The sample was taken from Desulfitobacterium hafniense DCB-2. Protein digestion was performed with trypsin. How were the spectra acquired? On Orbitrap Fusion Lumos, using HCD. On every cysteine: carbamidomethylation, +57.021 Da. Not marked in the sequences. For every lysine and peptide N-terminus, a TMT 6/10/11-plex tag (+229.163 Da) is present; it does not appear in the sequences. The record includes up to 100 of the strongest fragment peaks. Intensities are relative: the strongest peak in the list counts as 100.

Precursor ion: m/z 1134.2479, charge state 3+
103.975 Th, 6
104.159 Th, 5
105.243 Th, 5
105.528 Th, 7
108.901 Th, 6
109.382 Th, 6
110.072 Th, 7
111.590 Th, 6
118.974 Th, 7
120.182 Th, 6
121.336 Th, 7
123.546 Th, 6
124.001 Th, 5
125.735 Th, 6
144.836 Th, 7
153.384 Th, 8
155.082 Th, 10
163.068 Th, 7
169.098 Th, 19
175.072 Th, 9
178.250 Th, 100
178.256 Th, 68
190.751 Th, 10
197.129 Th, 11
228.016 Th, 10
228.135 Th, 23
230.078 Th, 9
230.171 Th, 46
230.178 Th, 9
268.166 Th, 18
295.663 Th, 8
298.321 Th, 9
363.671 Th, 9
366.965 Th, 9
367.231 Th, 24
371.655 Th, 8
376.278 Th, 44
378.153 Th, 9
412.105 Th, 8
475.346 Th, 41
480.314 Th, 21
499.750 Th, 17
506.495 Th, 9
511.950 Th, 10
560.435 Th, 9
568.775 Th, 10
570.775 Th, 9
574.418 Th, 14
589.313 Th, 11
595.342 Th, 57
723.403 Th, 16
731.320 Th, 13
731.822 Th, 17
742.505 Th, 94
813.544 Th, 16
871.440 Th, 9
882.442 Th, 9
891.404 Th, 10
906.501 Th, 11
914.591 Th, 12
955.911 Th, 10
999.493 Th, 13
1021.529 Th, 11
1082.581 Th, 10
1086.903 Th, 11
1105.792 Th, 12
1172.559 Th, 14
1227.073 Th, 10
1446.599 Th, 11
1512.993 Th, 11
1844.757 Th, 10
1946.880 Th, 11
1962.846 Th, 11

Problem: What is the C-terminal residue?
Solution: Residue: lysine (K).

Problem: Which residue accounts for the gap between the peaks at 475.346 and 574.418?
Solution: For a gap of 99.072, the match is valine (V), with residue mass 99.068.

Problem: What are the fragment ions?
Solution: {"immonium H": 110.072, "int GGI": 228.135, "int DGG": 230.078, "tag ion": 230.171, "int PAV": 268.166, "b1": 367.231, "y1": 376.278, "y2": 475.346, "b2": 480.314, "b6++": 499.750, "y3": 574.418, "b3": 595.342, "b4": 723.403, "b10++": 731.320, "b10++ M+1": 731.822, "y5": 742.505, "y6": 813.544, "y7": 914.591, "b7-CH4SO": 1021.529, "b8": 1172.559}

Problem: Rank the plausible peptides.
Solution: HLDQM(+15.99)QSSCEIEVDGGINLDTAPAVVK
How sure: secure, 99%